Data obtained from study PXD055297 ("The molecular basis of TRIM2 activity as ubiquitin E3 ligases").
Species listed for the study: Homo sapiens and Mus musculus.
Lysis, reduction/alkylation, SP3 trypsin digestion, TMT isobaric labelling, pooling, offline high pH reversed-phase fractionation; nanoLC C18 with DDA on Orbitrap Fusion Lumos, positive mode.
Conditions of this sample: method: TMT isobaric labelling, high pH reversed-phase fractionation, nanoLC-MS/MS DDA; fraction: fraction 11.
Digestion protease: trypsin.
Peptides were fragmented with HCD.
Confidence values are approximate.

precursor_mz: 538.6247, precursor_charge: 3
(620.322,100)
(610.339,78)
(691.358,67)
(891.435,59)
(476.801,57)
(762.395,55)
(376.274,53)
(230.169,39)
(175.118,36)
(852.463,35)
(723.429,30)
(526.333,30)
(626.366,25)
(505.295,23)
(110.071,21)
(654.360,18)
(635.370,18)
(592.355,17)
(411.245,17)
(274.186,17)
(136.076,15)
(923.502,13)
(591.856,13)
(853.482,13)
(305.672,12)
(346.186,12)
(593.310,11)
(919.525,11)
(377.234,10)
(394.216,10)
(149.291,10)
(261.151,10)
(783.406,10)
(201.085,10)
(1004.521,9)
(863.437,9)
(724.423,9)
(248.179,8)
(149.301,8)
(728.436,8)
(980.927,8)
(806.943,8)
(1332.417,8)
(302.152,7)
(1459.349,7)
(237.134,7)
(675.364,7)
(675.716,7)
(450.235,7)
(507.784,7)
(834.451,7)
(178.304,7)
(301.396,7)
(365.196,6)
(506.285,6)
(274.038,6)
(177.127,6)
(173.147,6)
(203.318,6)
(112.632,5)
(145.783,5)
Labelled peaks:
- y1, 175.118
- y2, 274.186
- y3, 411.245
- y5, 610.339
- y5^2, 305.672
- y6, 723.429
- y7, 852.463
- y8, 923.502
- b1, 377.234
- b2, 505.295
- b3, 620.322
- b4, 691.358
- b5, 762.395
- b6, 891.435
- b7, 1004.521
- y3-17, 394.216
- y5-17, 593.310
- y7-18, 834.451
- a6, 863.437
- internal AE, 201.085
- internal HV, 237.134
- imm(H), 110.071
- tag ion, 230.169
Possible peptides:
* (tmt)-FQDAAELAQHVR 0.99
Calculated mass: 1612.8524 Da; Precursor error: -0.1 ppm; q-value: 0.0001; Observed mass: 1612.852 Da; Stretches of unproven order: A8-Q9